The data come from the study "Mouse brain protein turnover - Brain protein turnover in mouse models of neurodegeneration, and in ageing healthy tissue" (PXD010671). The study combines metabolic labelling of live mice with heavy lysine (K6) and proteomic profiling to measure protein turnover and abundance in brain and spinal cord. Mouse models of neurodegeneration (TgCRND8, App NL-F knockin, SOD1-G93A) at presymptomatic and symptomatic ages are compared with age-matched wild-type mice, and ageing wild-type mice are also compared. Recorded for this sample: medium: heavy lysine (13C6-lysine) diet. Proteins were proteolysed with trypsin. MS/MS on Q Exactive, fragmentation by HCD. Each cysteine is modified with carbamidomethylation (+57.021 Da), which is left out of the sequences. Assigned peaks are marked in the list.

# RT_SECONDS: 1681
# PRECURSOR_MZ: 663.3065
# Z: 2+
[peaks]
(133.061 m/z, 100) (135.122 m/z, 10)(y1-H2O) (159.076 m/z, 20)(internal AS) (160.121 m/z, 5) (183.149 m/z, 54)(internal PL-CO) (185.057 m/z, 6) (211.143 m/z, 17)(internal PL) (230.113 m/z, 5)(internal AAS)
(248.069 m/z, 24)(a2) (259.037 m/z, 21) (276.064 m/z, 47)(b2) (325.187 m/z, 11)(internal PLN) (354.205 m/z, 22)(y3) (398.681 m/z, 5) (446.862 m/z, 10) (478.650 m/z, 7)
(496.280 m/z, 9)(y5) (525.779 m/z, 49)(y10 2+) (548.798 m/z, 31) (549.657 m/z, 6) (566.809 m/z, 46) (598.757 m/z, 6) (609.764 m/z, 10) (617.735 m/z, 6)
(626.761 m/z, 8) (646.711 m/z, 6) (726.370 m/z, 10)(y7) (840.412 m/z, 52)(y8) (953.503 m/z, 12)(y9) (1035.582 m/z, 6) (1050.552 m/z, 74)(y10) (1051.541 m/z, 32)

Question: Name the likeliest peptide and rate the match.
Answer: DCPLNTEAASNK[Label:13C(6)], probability 99%

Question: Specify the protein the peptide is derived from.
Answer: AP-1 complex subunit beta-1 (Ap1b1, O35643), residues 862 to 873.

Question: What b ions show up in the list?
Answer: b2.